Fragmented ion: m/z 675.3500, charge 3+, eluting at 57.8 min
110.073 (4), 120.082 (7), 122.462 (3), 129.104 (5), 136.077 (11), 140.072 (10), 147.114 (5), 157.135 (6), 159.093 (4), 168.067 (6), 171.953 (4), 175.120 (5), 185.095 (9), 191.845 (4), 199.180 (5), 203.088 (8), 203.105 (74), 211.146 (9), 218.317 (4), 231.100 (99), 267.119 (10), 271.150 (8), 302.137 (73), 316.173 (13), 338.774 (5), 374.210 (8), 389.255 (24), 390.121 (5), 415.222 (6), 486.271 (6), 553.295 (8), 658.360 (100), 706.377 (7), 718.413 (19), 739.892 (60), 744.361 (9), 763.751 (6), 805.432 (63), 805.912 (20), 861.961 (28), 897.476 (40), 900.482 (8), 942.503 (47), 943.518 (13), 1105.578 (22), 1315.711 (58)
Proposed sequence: TEALMYPLYHSLTDLTR, 0.99
Mods: none
Theoretical neutral mass: 2023.0085 Da
Precursor mass error: +9.7 ppm
Protein match: Stromelysin-1 (MMP3, P08254)
Taxon: Homo sapiens
Order taken from the database: T1-E2, P7-L8, H10-S11, L12-D14, L15-T16
Annotated peaks:
ion	m/z
y11²⁺	658.360
b2	231.100
a2	203.105
b3	302.137
y12²⁺	739.892
y11	1315.711
y8	942.503
y15²⁺	897.476
y14²⁺	861.961
y3	389.255
y9	1105.578
y6	718.413
int ALM	316.173
Y immonium	136.077
int PL	211.146
int YPL	374.210
y9²⁺	553.295
y4-H2O	486.271
b4	415.222
y1	175.120
H immonium	110.073

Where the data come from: The analysed material came from Homo sapiens. How were the ions fragmented? By HCD.